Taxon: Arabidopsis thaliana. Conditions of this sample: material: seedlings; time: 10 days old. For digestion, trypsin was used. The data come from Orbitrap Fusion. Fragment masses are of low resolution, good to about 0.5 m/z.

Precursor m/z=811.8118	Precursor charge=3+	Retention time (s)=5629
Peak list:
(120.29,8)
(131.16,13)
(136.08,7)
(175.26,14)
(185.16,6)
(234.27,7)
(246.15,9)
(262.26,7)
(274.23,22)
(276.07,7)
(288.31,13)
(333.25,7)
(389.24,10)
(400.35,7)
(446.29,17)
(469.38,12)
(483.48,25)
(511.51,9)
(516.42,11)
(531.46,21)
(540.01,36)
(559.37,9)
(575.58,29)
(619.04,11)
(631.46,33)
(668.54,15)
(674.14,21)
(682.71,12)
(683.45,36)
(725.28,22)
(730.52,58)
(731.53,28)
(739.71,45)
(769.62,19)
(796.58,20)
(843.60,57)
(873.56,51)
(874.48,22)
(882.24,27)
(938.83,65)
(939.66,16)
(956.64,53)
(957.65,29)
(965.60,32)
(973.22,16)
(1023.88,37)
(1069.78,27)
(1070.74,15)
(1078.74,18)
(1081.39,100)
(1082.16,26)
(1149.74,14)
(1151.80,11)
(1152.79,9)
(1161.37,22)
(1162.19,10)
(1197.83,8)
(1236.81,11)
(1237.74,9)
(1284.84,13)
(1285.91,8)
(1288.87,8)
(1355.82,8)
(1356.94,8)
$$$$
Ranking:
#1 RQLINSGPVIASQLLLVDEVIR (confidence 99%)
Elemental formula: C108H189N31O32
Precursor error: +0.9 ppm
Matched intensity: 52%
Neutral mass: 2432.414 Da
Stretches of unproven order: R1-I4, N5-G7, P8-V9
Identified fragments:
730.52 → y_6
843.60 → y_7
956.64 → y_8
739.71 → b_14++
1023.88 → b_19++
540.01 → b_10++
631.46 → y_5
965.60 → b_9
575.58 → b_11++
957.65 → y_8 isotope
731.53 → y_6 isotope
1069.78 → y_9
483.48 → b_9++ or a_4
674.14 → b_13-H2O++
769.62 → b_7
1078.74 → b_10
1070.74 → y_9 isotope
1149.74 → b_11
175.26 → y_1
1284.84 → y_11
288.31 → y_2
516.42 → y_4
1236.81 → b_12
619.04 → b_12++
1237.74 → b_12 isotope
511.51 → b_4
1285.91 → y_11 isotope
1197.83 → y_10
1356.94 → y_12 isotope
1355.82 → y_12